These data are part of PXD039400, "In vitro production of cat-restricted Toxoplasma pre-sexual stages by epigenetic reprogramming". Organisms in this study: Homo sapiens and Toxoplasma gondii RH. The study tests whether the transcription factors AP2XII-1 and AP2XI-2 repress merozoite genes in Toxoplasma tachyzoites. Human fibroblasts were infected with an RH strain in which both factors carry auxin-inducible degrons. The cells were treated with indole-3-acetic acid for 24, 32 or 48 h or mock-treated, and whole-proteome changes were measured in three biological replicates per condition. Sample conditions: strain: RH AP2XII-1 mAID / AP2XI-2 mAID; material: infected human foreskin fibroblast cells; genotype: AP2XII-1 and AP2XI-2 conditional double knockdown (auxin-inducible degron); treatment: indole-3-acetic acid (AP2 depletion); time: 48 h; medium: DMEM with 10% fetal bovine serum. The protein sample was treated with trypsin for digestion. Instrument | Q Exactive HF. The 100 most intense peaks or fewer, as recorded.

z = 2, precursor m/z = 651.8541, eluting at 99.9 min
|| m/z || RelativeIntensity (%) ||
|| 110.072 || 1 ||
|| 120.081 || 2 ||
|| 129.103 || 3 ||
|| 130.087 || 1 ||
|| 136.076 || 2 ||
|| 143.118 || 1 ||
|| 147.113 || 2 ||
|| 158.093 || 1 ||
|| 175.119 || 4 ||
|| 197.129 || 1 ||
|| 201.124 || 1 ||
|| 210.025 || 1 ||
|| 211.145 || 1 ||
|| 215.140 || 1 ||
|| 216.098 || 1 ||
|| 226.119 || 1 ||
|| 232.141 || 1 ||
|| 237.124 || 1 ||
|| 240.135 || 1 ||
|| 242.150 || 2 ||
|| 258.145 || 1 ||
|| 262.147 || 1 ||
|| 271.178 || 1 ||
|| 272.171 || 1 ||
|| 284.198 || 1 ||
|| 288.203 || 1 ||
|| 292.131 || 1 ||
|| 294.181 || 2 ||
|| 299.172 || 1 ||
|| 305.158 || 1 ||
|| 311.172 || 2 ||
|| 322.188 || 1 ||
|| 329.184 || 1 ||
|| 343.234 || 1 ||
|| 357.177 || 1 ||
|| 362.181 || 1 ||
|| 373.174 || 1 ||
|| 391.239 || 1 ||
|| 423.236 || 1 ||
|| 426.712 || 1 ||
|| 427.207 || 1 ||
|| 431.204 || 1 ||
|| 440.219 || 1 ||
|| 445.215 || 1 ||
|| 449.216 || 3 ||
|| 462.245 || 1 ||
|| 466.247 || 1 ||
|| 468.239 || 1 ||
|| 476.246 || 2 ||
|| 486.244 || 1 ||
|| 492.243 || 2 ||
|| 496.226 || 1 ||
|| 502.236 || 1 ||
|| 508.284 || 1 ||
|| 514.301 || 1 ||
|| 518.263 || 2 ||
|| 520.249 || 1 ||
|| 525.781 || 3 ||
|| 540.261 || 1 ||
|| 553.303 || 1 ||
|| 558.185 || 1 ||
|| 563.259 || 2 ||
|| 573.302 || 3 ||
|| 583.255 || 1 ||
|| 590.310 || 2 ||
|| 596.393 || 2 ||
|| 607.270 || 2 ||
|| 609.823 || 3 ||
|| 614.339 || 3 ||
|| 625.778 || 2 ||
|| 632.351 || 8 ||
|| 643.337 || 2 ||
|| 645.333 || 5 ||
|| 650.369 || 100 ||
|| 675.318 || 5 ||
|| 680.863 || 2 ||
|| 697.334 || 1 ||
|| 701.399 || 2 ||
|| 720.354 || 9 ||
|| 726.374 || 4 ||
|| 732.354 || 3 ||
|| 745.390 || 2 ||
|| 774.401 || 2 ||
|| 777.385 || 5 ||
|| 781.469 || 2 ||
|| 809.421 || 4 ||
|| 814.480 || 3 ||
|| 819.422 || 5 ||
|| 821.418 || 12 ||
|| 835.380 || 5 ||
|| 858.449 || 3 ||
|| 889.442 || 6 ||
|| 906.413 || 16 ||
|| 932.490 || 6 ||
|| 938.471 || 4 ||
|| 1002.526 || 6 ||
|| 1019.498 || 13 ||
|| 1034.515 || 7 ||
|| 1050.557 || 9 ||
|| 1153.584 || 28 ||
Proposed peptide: IAVIADLDTESR (prob. 90%)
Calculated monoisotopic mass: 1301.6827 Da | Matched intensity: 15% | Bond coverage: 7 of 11 | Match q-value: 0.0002 | Organism: Homo sapiens | Measured neutral mass: 1301.694 Da
Peak identities: 158.09 = y1-NH3 | 175.12 = y1 | 284.20 = b3 | 492.24 = y4 | 607.27 = y5 | 643.34 = precursor-NH3++ | 720.35 = y6 | 835.38 = y7 | 906.41 = y8 | 1019.50 = y9